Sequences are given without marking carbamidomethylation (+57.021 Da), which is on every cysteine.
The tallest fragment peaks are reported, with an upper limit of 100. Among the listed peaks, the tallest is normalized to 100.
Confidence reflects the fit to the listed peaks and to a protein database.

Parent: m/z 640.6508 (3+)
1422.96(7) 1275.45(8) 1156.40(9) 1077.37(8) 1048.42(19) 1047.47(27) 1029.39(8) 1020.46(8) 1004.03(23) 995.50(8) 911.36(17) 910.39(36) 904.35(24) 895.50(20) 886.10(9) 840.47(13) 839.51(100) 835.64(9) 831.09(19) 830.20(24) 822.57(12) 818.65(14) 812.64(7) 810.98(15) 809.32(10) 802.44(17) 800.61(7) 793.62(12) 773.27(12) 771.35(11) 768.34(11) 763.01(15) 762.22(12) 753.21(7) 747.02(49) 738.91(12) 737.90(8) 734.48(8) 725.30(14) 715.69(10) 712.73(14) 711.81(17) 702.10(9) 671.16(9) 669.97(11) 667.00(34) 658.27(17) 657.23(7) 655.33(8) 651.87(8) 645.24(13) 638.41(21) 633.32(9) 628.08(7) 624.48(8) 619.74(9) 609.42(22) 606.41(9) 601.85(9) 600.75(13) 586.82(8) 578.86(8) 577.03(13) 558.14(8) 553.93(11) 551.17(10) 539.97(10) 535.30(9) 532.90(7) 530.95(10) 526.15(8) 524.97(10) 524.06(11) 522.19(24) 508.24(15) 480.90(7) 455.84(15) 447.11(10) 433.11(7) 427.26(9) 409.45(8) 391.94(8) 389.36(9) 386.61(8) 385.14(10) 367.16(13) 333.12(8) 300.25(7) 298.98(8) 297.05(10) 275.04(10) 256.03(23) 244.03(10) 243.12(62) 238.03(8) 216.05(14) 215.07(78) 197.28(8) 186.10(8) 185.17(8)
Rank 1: LEGQCTALHHDK(+8.01)HETK(+8.01) [secure]
Modified residues: a heavy SILAC label on K12 and a heavy SILAC label on K16; Chemical formula: C67[13C]12H126N22[15N]4O27S; Precursor mass error: +0.8 ppm; Intensity explained: 43%; Bond coverage: 12 of 15; Protein: EF-hand calcium-binding domain-containing protein 4B (CRACR2A, Q9BSW2); Protein's organism: Homo sapiens; Order not fixed by the main ion series: T6-L8, T15-K16
Interpreted peaks: a2 at 215.07; y2-H2O at 238.03; b2 at 243.12; y2 at 256.03; b3 at 300.25; y3-H2O at 367.16; y3 at 385.14; y7++ at 455.84; y4 at 522.19; y5 at 658.27; y11++ at 667.00; y12-H2O++ at 737.90; y12++ at 747.02; b13++ at 768.34; y6 at 773.27; y13++ at 810.98; y14++ at 839.51; y15++ at 904.35; y7 at 910.39; y7 M+1 at 911.36; y8-H2O at 1029.39; y8 at 1047.47; y8 M+1 at 1048.42

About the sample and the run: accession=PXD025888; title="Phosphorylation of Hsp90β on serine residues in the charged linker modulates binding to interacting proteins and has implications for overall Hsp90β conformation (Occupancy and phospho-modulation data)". The sample originates from Homo sapiens. Note that the instrument was Orbitrap Fusion. Fragment tolerance: 0.5 m/z.